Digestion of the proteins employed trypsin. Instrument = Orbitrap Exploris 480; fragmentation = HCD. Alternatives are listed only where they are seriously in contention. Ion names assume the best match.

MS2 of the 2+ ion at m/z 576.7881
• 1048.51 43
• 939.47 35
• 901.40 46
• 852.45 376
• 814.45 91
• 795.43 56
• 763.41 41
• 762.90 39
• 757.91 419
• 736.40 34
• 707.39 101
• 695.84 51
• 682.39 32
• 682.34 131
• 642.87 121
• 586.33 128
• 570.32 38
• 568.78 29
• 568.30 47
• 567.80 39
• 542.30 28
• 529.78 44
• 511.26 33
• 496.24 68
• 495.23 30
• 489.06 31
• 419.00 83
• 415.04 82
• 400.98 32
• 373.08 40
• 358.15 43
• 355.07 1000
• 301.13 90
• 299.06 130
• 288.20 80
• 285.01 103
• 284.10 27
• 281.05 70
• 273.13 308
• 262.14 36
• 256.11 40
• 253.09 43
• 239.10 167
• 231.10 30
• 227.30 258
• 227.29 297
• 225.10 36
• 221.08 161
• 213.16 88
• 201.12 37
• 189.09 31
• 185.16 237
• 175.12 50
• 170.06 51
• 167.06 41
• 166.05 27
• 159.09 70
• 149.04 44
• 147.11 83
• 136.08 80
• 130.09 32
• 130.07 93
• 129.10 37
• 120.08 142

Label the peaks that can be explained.
129.10 [y1-H2O], 130.09 [y1-NH3], 136.08 [imm(Y)], 147.11 [y1], 159.09 [imm(W)], 262.14 [y2], 273.13 [a2], 284.10 [b2-NH3], 301.13 [b2], 358.15 [b3], 496.24 [y4], 511.26 [y9-NH3(2+)], 682.34 [y6], 795.43 [y7], 852.45 [y8]

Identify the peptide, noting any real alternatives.
NWGLSVYADK (0.99)